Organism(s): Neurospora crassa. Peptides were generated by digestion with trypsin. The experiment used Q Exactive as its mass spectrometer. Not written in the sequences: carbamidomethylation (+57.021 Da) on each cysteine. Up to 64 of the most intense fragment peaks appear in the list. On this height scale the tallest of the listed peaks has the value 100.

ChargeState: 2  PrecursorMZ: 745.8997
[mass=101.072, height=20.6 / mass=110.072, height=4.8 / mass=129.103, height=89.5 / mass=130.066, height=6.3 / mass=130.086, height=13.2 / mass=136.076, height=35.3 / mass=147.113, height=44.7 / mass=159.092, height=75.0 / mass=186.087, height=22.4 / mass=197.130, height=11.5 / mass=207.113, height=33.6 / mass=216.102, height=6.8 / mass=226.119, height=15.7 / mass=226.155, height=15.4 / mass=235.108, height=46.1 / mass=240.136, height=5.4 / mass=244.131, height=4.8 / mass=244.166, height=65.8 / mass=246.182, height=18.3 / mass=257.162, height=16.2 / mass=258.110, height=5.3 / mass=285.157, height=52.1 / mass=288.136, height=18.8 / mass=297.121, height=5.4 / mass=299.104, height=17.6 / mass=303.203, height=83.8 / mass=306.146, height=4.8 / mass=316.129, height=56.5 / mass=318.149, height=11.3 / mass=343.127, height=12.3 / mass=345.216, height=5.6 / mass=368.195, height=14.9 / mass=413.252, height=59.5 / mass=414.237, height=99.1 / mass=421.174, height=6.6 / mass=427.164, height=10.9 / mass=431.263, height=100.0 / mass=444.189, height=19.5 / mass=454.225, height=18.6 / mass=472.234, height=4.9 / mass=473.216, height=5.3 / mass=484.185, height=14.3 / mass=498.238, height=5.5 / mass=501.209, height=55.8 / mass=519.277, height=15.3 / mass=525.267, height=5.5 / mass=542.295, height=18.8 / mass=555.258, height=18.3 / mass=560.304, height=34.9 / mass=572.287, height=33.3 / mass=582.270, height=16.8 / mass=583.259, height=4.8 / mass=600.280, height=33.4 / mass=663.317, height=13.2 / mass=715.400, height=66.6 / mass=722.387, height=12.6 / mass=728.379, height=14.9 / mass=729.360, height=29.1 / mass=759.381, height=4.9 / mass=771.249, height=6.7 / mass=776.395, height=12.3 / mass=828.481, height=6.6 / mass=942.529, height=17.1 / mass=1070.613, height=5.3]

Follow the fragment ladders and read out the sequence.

The precursor is at m/z 745.8997, its charge is 2+, and its neutral mass is 1489.785 Da.

With water plus a proton (19.018) as the starting point, the y ladder from the C-terminus reads:
y1 147.113: +128.095 = K
y2 244.166: +97.053 = P
y3 345.216: +101.050 = T
y5 519.277: +174.061 = maybe S + S
y7 715.400: +196.123 = possibly P + V (order not shown)
y8 828.481: +113.081 = L/I
y9 942.529: +114.048 = N
y10 1070.613: +128.084 = K
Delta (MH+ - last y): 420.18 = residues left unassigned

b ladder as read from the N-terminus, with a proton (1.007) as the base:
b2 235.108: +234.101 = possibly A + Y, or F + S, or H + P (order not shown)
b3 306.146: +71.038 = A
b4 421.174: +115.028 = D
b6 663.317: +242.143 = possibly E + L/I, or K + N (order not shown)
b7 776.395: +113.078 = L/I

Combined: [234.101 Da]ADKNL[196.123 Da][174.061 Da]TPK. These steps give only the mass of each gap. Mass does not tell L from I, so L stands for either.

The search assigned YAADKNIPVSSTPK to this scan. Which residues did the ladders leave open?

Gap 234.101 -> YA (234.100)
Gap 196.123 -> PV (196.121)
Gap 174.061 -> SS (174.064)
Whole peptide: calculated 1489.778 Da, measured 1489.785.

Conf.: very high
Fragment ions: {"129.103": "y1-H2O", "130.086": "y1-NH3", "136.076": "Y immonium", "147.113": "y1", "207.113": "a2", "226.155": "y2-H2O", "235.108": "b2", "244.166": "y2", "258.110": "int(AAD)", "288.136": "b3-H2O", "306.146": "b3", "345.216": "y3", "414.237": "y4-H2O", "421.174": "b4", "519.277": "y5", "663.317": "b6", "715.400": "y7", "776.395": "b7", "828.481": "y8", "942.529": "y9", "1070.613": "y10"}